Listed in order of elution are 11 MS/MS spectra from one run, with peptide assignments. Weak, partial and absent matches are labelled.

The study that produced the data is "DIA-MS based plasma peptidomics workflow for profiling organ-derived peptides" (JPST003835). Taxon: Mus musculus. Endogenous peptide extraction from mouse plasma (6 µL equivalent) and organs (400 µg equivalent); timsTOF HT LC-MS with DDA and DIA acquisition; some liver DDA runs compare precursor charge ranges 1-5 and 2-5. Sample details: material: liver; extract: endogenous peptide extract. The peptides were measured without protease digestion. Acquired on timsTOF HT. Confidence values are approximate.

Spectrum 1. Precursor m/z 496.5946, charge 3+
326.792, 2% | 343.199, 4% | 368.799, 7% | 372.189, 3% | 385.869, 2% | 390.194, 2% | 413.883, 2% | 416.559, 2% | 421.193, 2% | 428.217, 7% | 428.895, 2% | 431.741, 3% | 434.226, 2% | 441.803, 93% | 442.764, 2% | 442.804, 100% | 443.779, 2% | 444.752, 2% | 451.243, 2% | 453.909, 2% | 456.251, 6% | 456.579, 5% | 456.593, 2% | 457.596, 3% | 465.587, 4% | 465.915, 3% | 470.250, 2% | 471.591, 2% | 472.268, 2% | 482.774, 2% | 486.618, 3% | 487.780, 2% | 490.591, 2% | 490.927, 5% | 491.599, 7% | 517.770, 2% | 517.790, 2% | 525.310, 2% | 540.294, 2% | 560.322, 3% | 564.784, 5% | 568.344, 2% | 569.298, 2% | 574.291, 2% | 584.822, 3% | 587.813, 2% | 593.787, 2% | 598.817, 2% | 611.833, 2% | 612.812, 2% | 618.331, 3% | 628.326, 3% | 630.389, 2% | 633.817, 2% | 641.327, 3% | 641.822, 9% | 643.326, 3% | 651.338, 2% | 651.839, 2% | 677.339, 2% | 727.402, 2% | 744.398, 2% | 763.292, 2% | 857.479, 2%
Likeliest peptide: QHSKAAHKQEPGLG 60%
Assignments:
- 343.199: y(4)
- 611.833: y(12) 2+
- 453.909: y(13) 3+
- 444.752: b(8) 2+
- 372.189: b(7)-NH3 2+
- 564.784: b(10)-NH3 2+
- 612.812: b(11)-H2O 2+
- 641.327: b(12)-H2O 2+
- 641.822: b(12)-NH3 2+
- 490.591: precursor-H2O 3+
- 490.927: precursor-NH3 3+

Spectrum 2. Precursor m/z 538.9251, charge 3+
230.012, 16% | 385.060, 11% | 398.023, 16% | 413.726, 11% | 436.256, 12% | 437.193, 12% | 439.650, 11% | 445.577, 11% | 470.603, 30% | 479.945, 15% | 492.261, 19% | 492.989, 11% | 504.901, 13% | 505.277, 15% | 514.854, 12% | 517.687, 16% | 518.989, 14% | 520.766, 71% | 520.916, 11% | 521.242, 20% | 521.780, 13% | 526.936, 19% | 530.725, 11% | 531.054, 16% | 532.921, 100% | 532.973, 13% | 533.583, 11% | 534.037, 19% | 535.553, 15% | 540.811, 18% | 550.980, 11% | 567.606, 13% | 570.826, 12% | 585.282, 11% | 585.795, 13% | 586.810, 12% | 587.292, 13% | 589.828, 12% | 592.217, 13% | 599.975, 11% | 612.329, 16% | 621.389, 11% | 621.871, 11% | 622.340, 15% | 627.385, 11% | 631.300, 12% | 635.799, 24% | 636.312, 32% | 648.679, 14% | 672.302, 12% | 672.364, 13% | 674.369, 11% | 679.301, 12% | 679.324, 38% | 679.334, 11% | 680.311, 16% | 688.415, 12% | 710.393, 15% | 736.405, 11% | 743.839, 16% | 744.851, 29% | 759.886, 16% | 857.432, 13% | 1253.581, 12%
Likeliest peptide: QESTEGPGTGQDRPR 99%
Assignments:
- 492.261: y(9) 2+
- 520.766: y(10) 2+
- 585.282: y(11) 2+
- 635.799: y(12) 2+
- 679.324: y(13) 2+
- 743.839: y(14) 2+
- 672.302: b(13) 2+
- 1253.581: y(12)-NH3
- 532.921: precursor-H2O 3+

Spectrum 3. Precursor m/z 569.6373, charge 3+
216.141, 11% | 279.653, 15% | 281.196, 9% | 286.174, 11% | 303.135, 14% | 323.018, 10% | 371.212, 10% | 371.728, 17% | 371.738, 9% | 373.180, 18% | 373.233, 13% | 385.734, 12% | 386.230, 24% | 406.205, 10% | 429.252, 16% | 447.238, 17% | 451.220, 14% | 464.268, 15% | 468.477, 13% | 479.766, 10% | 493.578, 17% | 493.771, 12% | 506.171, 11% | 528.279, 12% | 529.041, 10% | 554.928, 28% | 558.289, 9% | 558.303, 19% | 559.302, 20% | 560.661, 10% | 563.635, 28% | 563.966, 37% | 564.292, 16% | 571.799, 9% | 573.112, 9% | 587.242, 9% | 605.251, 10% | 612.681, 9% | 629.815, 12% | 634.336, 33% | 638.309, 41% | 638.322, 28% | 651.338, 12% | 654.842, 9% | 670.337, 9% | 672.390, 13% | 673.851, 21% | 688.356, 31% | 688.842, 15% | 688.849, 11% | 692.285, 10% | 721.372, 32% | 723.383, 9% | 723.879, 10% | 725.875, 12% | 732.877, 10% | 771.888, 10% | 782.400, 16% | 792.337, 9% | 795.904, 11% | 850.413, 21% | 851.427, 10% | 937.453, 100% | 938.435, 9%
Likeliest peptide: TRDGKLVSESSDVVSK 90%
Assignments:
- 634.336: y(6)
- 721.372: y(7)
- 850.413: y(8)
- 937.453: y(9)
- 373.180: b(3)
- 558.303: b(5)
- 279.653: b(5) 2+
- 385.734: b(7) 2+
- 429.252: b(8) 2+
- 493.771: b(9) 2+
- 638.309: b(12) 2+
- 528.279: b(10)-H2O 2+
- 571.799: b(11)-H2O 2+
- 771.888: b(15)-H2O 2+
- 563.635: precursor-H2O 3+
- 563.966: precursor-NH3 3+
- 286.174: internal-VVS

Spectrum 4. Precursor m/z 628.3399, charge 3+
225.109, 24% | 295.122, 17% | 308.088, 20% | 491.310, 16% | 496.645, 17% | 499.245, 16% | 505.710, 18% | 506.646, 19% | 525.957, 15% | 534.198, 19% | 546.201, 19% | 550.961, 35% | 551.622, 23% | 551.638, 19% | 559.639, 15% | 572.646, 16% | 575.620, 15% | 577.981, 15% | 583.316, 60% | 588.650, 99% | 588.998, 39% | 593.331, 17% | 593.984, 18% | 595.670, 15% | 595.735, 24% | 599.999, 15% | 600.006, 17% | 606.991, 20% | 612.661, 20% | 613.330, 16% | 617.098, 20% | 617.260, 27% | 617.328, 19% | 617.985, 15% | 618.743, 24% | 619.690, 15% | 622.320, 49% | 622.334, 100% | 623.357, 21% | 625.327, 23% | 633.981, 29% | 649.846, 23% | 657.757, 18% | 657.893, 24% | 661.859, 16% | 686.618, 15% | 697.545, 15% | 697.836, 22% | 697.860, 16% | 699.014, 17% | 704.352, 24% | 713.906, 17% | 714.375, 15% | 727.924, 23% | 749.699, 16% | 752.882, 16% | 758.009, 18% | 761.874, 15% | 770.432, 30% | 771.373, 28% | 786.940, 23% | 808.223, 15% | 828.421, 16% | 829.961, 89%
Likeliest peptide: SHSGAEARLETPSAKKLT 60%
Assignments:
- 657.893: y(12) 2+
- 829.961: y(16) 2+
- 697.836: b(14) 2+
- 761.874: b(15) 2+
- 713.906: y(13)-NH3 2+
- 752.882: b(15)-H2O 2+
- 622.334: precursor-H2O 3+

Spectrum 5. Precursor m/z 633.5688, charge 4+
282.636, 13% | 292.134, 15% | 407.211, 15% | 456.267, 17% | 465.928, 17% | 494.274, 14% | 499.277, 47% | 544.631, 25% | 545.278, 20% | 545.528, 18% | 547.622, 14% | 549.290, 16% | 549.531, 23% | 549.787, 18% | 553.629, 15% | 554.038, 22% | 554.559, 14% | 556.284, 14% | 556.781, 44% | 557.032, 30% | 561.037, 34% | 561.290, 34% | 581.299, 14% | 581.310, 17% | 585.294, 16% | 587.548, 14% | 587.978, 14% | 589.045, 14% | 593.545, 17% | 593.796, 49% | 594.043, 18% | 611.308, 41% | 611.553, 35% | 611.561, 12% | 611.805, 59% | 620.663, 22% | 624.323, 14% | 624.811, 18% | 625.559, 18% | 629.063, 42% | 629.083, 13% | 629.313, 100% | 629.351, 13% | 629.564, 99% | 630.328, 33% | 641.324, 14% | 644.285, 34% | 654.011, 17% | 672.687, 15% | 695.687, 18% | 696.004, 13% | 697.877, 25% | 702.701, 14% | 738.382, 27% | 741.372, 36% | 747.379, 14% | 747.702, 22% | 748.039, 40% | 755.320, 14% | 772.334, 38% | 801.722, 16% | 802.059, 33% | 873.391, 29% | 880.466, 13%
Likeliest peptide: KYNAEKPKNAIHTYTQAGSHMAA 90%
Assignments:
- 292.134: y(3)
- 644.285: y(7)
- 772.334: y(8)
- 873.391: y(9)
- 801.722: y(22) 3+
- 629.351: b(11) 2+
- 697.877: b(12) 2+
- 499.277: b(13) 3+
- 553.629: b(14) 3+
- 880.466: b(15) 2+
- 672.687: b(18) 3+
- 747.379: b(20) 3+
- 755.320: y(8)-NH3
- 407.211: b(7)-H2O 2+
- 629.063: precursor-H2O 4+
- 629.313: precursor-NH3 4+
- 629.564: precursor-NH3 4+ 13C
- 802.059: y(22) 3+ 13C

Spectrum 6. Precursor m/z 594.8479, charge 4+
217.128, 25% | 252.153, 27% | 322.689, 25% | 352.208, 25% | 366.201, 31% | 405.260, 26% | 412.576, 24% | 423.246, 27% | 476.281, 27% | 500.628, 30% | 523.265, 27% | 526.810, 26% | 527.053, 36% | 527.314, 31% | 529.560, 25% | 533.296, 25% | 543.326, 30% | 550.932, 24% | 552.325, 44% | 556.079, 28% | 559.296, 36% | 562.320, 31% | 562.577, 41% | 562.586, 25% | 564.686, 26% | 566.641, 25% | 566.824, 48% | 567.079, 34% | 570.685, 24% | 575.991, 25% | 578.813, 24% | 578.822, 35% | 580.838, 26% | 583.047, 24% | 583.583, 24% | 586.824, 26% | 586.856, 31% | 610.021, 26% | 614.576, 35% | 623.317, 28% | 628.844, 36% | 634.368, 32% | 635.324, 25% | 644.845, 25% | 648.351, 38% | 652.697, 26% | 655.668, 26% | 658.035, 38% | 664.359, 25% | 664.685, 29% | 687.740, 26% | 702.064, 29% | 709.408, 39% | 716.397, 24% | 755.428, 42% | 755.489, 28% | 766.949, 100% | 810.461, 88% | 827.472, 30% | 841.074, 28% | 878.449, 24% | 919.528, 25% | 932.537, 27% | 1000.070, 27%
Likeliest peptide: IHKQHLSPVDTAYFRKPLLL 90%
Assignments:
- 766.949: y(13) 2+
- 810.461: y(14) 2+
- 709.408: y(18) 3+
- 322.689: b(5) 2+
- 628.844: b(11) 2+
- 664.359: b(12) 2+

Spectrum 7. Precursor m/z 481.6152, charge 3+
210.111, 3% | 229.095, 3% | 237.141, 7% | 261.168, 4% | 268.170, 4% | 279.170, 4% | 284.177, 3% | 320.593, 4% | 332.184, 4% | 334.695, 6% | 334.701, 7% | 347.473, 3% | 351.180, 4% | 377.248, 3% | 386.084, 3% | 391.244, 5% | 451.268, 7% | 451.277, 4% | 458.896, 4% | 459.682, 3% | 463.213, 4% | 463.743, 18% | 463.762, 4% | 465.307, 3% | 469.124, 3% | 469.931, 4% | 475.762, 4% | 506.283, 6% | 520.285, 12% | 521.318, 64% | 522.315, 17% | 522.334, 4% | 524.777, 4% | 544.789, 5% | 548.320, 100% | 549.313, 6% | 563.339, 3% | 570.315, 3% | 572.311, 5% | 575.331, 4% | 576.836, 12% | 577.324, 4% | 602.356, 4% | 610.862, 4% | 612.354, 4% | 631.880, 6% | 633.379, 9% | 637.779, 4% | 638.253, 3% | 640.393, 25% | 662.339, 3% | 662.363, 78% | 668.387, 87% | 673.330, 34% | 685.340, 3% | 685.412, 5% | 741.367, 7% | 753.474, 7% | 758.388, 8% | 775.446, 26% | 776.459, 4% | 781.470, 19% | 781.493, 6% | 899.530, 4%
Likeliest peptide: RPPLGFLNPRLY 90%
Assignments:
- 451.268: y(3)
- 548.320: y(4)
- 662.363: y(5)
- 775.446: y(6)
- 521.318: b(5)
- 261.168: b(5) 2+
- 668.387: b(6)
- 334.695: b(6) 2+
- 781.470: b(7)
- 391.244: b(7) 2+
- 640.393: a(6)
- 753.474: a(7)

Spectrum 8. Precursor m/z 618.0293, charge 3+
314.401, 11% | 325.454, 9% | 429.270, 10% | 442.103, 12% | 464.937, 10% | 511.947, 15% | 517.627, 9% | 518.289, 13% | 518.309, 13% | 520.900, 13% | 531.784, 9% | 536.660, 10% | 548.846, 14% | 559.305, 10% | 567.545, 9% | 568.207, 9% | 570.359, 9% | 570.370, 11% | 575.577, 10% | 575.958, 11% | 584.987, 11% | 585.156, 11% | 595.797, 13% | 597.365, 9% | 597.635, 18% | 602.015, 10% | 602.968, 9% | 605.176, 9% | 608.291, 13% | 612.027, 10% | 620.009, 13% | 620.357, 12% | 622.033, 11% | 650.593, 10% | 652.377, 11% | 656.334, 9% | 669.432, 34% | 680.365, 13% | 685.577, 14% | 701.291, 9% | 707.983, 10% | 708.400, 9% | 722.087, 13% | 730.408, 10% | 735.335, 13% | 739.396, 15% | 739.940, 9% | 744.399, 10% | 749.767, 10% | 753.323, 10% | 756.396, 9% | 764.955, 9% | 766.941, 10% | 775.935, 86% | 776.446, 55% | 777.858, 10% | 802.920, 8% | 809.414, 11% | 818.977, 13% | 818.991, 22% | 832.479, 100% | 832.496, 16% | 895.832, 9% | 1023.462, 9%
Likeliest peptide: KNTILVKWLPQNDLLG 90%
Assignments:
- 570.359: b(5)
- 669.432: b(6)
- 548.846: b(9) 2+
- 597.365: b(10) 2+
- 775.935: b(13) 2+
- 832.479: b(14) 2+
- 612.027: precursor-H2O 3+

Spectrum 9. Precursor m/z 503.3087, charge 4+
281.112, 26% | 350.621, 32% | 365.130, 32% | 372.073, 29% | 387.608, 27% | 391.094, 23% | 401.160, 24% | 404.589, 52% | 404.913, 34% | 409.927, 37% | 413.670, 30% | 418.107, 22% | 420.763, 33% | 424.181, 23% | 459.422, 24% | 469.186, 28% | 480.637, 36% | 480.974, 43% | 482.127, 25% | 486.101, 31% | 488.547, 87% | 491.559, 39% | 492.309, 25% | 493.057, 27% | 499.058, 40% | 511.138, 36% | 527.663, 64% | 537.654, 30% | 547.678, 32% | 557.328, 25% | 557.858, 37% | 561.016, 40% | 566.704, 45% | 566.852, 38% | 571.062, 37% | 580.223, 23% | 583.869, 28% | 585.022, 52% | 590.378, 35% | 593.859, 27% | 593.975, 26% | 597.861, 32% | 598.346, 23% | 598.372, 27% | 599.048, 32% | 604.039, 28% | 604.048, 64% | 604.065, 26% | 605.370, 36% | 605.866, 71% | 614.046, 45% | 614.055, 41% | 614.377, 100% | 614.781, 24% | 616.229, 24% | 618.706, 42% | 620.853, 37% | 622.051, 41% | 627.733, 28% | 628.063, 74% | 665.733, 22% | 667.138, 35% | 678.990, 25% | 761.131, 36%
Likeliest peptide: [Acetyl]-SALTRLVPFGRVGGRLLR 90%
Assignments:
- 492.309: y(9) 2+
- 614.377: y(11) 2+
- 409.927: y(11) 3+
- 480.637: y(13) 3+
- 604.048: y(16) 3+
- 627.733: y(17) 3+
- 620.853: b(11) 2+
- 557.328: y(10)-NH3 2+
- 605.866: y(11)-NH3 2+
- 499.058: precursor-NH3 4+
- 480.974: y(13) 3+ 13C

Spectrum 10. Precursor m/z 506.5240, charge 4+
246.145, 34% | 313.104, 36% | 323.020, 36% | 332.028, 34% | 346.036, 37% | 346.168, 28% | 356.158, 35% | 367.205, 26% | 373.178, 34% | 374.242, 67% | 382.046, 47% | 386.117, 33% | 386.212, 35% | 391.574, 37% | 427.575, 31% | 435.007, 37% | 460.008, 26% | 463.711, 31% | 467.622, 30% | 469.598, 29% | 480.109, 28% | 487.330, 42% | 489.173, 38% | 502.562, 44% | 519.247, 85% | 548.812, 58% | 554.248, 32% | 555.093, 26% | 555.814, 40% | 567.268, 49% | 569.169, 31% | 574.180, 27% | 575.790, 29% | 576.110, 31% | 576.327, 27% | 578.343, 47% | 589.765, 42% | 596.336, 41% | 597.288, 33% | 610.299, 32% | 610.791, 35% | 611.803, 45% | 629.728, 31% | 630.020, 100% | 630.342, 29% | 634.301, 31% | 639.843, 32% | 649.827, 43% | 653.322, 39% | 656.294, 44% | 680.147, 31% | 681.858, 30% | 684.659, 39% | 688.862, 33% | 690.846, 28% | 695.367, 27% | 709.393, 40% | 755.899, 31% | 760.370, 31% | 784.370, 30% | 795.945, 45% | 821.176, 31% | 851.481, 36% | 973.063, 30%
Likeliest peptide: SERMKNQYLSWLIKNL 90%
Assignments:
- 246.145: y(2)
- 374.242: y(3)
- 487.330: y(4)
- 373.178: b(3)
- 519.247: b(8) 2+
- 575.790: b(9) 2+
- 356.158: b(3)-NH3
- 567.268: b(9)-NH3 2+
- 610.299: b(10)-H2O 2+
- 610.791: b(10)-NH3 2+
- 760.370: b(12)-NH3 2+

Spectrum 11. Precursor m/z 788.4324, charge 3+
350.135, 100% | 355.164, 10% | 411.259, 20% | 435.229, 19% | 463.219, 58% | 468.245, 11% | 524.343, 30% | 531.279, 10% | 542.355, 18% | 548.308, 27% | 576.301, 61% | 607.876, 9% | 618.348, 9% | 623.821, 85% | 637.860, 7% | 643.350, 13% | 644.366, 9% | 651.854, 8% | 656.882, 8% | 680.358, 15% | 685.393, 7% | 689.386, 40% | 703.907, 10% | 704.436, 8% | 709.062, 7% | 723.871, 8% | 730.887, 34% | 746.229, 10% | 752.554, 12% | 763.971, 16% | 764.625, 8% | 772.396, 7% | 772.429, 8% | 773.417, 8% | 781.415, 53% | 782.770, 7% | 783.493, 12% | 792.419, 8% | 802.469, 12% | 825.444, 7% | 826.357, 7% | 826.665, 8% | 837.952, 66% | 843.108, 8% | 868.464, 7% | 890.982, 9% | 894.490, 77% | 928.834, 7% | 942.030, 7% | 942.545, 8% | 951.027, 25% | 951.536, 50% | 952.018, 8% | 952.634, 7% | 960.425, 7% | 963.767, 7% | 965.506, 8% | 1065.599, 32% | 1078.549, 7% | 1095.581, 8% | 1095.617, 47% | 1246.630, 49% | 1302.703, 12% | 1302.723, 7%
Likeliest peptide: AYDLLILTTIPGLNYRHYQV 90%
Assignments:
- 1246.630: y(10)
- 623.821: y(10) 2+
- 680.358: y(11) 2+
- 730.887: y(12) 2+
- 781.415: y(13) 2+
- 837.952: y(14) 2+
- 894.490: y(15) 2+
- 951.027: y(16) 2+
- 350.135: b(3)
- 463.219: b(4)
- 576.301: b(5)
- 689.386: b(6)
- 802.469: b(7)
- 772.396: y(13)-H2O 2+
- 942.030: y(16)-H2O 2+
- 548.308: a(5)
- 951.536: y(16) 2+ 13C